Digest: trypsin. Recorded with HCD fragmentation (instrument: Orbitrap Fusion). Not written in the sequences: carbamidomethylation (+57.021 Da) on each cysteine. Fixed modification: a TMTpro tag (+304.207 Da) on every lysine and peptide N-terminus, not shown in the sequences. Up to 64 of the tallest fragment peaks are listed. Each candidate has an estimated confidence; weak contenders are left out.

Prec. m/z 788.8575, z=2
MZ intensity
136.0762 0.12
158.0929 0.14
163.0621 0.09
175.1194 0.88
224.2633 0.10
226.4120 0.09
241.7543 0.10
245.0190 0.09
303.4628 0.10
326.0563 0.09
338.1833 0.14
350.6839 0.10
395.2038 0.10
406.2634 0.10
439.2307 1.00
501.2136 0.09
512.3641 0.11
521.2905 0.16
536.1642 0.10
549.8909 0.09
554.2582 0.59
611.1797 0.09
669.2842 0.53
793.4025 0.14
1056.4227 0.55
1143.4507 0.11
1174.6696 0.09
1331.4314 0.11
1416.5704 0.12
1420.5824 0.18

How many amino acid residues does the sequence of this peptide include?
Number of residues: 11.

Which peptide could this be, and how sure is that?
TDSGQDDDTYR (firm)

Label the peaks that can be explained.
136.0762 (Imm-Y), 158.0929 (y1-NH3+), 175.1194 (y1+), 338.1833 (y2+), 406.2634 (b1+), 439.2307 (y3+), 521.2905 (b2+), 554.2582 (y4+), 669.2842 (y5+), 793.4025 (b5+), 1056.4227 (y9+)

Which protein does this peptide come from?
Zinc finger and BTB domain-containing protein 11 (Zbtb11, D3ZDP9), residues 493 to 503.

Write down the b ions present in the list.
b1, b2 and b5.

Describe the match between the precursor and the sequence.
The m/z should be 788.8560 in theory, so the error is +2.0 ppm.